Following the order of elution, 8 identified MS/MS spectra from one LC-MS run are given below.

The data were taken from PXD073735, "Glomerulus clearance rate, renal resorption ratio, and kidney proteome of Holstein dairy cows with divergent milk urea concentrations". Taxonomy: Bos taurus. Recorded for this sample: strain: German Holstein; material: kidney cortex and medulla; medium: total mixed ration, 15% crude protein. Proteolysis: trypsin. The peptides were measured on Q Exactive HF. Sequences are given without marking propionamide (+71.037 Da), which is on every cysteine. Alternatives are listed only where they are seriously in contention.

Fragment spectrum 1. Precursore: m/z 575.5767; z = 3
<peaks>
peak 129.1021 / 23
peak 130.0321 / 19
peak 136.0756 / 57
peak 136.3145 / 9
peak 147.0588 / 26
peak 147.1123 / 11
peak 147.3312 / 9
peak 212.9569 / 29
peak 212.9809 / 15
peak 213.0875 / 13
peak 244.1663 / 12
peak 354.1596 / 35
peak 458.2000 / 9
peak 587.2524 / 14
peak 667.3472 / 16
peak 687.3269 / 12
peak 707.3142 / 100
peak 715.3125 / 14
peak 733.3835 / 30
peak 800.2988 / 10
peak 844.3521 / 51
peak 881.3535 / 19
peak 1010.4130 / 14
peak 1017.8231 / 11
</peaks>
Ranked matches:
1. RDEWQECPCSSSR: 90%
Assignments: 354.16: y6++; 587.25: b4+; 707.31: y6+; 715.31: b5+; 844.35: b6+; 881.35: y7+; 1010.41: y8+

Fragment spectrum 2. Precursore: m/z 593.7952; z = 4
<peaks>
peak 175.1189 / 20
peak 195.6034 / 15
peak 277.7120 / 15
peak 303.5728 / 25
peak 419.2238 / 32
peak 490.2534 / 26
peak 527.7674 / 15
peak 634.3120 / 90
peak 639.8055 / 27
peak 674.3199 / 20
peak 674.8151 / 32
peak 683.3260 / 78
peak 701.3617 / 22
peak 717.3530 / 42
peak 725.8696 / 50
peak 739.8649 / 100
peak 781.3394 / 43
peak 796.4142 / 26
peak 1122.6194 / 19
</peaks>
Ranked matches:
1. LSHSGSQRPEQTGLLM[Oxidation]GSASGGAK: 90%
Assignments: 419.22: y5+; 490.25: y6+; 634.31: y8+; 674.32: b13-H2O++; 674.82: b13-NH3++; 683.33: b13++; 717.35: y9-CH4SO+; 739.86: b14++; 781.34: y9+; 796.41: b15++

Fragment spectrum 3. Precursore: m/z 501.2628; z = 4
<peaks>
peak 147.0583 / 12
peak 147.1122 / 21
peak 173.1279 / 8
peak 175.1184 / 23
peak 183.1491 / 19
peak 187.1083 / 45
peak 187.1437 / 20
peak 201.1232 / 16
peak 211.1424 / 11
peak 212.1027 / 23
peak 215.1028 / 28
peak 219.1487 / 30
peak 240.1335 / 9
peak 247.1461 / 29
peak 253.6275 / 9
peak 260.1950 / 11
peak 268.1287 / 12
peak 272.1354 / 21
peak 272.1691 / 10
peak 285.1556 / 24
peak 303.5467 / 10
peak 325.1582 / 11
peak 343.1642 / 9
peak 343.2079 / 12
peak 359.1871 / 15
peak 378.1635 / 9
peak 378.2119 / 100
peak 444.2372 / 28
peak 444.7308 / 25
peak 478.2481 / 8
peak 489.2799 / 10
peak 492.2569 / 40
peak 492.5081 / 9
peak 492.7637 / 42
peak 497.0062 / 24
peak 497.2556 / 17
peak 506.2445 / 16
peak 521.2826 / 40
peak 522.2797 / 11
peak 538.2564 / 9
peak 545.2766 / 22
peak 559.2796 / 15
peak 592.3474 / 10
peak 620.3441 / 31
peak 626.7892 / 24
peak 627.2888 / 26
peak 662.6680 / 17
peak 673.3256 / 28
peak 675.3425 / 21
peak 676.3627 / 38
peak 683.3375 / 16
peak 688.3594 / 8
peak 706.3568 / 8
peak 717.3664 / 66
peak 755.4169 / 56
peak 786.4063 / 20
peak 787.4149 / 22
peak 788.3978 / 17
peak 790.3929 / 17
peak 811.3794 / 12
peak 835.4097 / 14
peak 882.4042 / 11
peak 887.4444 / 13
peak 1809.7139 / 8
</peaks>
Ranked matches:
1. QGRPVVICDKEDTETIK: 90%
Assignments: 147.11: y1+; 260.20: y2+; 325.16: b3-NH3+; 497.01: parent-NH3++++; 497.26: parent-NH3++++ isotope; 521.28: b5-NH3+; 620.34: b6-NH3+; 626.79: y10++; 627.29: y10++ isotope; 683.34: y11++; 688.36: y6-H2O+; 706.36: y6+; 835.41: y7+
Looks chimeric with: DVLNDTAPR (2+), giving 175.12: y1+; 215.10: b2+; 272.17: y2+; 343.21: y3+; 559.28: y5+; 673.33: y6+; 786.41: y7+

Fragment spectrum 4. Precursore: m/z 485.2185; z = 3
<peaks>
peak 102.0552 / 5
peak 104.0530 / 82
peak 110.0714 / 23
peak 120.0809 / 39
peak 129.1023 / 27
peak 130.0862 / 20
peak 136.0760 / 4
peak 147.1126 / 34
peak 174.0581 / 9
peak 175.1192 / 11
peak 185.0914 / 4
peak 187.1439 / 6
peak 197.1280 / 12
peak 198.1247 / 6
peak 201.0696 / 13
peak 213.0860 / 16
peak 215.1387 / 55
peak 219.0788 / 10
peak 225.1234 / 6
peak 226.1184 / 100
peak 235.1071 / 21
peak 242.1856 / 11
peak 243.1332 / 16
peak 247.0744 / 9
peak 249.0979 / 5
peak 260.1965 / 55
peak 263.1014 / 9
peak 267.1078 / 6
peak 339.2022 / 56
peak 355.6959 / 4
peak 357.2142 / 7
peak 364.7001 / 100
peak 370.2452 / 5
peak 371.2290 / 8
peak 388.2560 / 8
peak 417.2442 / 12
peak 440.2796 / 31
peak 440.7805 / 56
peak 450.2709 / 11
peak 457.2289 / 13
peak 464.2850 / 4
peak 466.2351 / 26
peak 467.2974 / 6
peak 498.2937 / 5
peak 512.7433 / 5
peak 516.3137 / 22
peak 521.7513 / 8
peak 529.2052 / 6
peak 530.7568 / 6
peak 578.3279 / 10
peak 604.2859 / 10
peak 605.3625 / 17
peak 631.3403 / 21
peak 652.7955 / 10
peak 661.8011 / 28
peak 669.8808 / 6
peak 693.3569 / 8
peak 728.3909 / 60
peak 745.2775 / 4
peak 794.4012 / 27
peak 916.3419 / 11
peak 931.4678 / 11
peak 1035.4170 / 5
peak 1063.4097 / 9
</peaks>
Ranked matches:
1. MDFEHTDNGFLK: 99%
Assignments: 102.06: immonium E; 104.05: immonium M; 110.07: immonium H; 120.08: immonium F; 129.10: y1-H2O+; 130.09: y1-NH3+; 147.11: y1+; 219.08: a2+; 242.19: y2-H2O+; 247.07: b2+; 260.20: y2+; 457.23: y8-H2O++; 464.29: y4+; 466.24: y8++; 521.75: y9-H2O++; 529.21: DFEH internal; 530.76: y9++; 578.33: y5+; 604.29: y10++; 652.80: y11-H2O++; 661.80: y11++; 693.36: y6+; 794.40: y7+; 931.47: y8+
Looks chimeric with: ELPDVLER (2+), giving 175.12: y1+; 243.13: b2+; 417.24: y3+; 516.31: y4+; 631.34: y5+; 728.39: y6+

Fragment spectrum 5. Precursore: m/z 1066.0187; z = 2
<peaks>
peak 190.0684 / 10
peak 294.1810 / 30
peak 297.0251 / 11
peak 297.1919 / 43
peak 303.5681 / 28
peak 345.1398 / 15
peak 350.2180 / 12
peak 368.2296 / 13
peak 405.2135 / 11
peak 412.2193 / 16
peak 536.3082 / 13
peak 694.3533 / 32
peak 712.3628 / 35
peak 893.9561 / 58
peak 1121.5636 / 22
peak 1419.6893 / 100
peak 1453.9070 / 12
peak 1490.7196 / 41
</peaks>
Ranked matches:
1. TQDPAKAPNSPDMLEIEFK: 90%
Assignments: 294.18: y2+; 297.19: PAK internal; 345.14: b3+; 368.23: PAKA internal; 405.21: y3-H2O+; 412.22: DPAK internal; 536.31: y4+; 694.35: b7-H2O+; 712.36: b7+; 893.96: y16++; 1121.56: y9+; 1419.69: y12+; 1490.72: y13+

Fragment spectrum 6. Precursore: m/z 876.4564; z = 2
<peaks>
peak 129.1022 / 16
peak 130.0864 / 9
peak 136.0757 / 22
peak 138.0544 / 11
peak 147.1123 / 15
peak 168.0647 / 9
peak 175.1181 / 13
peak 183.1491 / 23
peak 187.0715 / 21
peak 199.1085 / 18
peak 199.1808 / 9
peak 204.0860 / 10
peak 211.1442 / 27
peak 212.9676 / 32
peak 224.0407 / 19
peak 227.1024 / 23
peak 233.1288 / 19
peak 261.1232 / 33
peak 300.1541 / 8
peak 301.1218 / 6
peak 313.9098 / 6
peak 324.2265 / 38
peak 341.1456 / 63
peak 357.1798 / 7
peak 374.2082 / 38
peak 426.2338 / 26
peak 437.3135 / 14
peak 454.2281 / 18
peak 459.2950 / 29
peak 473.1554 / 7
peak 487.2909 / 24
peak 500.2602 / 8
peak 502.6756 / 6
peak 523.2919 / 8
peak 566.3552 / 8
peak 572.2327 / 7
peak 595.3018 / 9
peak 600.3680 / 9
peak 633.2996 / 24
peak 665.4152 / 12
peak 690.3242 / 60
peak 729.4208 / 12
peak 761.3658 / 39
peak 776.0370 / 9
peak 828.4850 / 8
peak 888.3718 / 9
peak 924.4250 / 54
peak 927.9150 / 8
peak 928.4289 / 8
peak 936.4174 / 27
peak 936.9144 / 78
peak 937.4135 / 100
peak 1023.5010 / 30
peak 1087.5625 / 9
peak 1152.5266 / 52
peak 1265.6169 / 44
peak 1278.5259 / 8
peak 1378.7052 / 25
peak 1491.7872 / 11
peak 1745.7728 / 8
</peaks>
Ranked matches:
1. YPLLLEVYAGPCSQK: 99%
Assignments: 129.10: y1-H2O+; 130.09: y1-NH3+; 136.08: immonium Y; 147.11: y1+; 183.15: PL-CO internal; 211.14: PL internal; 233.13: a2+; 261.12: b2+; 324.23: PLL internal; 374.21: b3+; 437.31: PLLL internal; 459.30: a4+; 487.29: b4+; 566.36: PLLLE internal; 600.37: b5+; 633.30: y5+; 690.32: y6+; 729.42: b6+; 761.37: y7+; 828.49: b7+; 924.43: y8+; 1023.50: y9+; 1152.53: y10+; 1265.62: y11+; 1378.71: y12+; 1491.79: y13+

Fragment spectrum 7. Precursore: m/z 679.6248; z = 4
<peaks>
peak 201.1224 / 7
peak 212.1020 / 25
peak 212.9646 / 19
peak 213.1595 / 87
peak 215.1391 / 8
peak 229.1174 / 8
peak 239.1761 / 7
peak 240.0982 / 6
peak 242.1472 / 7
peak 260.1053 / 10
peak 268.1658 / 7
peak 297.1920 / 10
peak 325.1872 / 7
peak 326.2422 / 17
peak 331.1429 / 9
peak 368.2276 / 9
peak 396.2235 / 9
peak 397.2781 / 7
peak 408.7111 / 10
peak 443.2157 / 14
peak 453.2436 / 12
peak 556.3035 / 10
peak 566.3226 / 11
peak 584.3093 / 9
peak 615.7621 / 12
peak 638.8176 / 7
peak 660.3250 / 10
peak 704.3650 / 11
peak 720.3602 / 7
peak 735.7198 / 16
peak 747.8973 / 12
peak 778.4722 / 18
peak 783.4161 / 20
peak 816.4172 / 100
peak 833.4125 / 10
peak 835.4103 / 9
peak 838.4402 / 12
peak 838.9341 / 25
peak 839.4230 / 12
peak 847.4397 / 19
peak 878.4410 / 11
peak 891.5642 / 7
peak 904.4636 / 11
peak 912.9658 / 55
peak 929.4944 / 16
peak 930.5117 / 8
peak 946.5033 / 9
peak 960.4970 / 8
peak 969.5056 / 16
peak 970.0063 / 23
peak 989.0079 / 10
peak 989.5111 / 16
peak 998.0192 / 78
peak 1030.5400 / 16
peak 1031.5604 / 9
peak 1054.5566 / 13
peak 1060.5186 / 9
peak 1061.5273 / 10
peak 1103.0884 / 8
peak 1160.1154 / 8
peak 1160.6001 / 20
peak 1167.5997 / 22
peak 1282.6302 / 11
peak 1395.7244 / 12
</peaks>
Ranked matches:
1. LVLAGGPLGIMQAVLDHTIPYLHMR: 99%
Assignments: 201.12: LD-CO internal; 212.10: GGP internal; 213.16: b2+; 215.14: TI internal; 229.12: LD internal; 242.15: LAG internal; 260.11: MQ internal; 268.17: GPL internal; 325.19: GGPL internal; 326.24: b3+; 331.14: MQA internal; 397.28: b4+; 408.71: y6++; 443.22: y3+; 556.30: y4+; 584.31: y9++; 735.72: y19+++; 747.90: y12++; 778.47: b9+; 783.42: y13++; 816.42: y6+; 838.44: y14-H2O++; 838.93: y14-NH3++; 847.44: y14++; 891.56: b10+; 904.46: y15-NH3++; 912.97: y15++; 929.49: y7+; 960.50: y16-H2O++; 969.51: y16++; 970.01: y16++ isotope; 989.01: y17-H2O++; 989.51: y17-NH3++; 998.02: y17++; 1030.54: y8+; 1054.56: y18++; 1103.09: y19++; 1160.12: y21++; 1167.60: y9+; 1282.63: y10+; 1395.72: y11+

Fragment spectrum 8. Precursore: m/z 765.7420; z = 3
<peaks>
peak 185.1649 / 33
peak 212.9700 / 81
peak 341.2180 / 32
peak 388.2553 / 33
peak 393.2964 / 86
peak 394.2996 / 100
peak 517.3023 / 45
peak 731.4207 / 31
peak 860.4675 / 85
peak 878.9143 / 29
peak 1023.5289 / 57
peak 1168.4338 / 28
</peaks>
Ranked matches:
1. VIQVDFTGGLEIYETIEAGLK: 90%
Assignments: 185.16: a2+; 341.22: b3+; 388.26: y4+; 517.30: y5+; 731.42: y7+; 860.47: b8+; 1023.53: y9+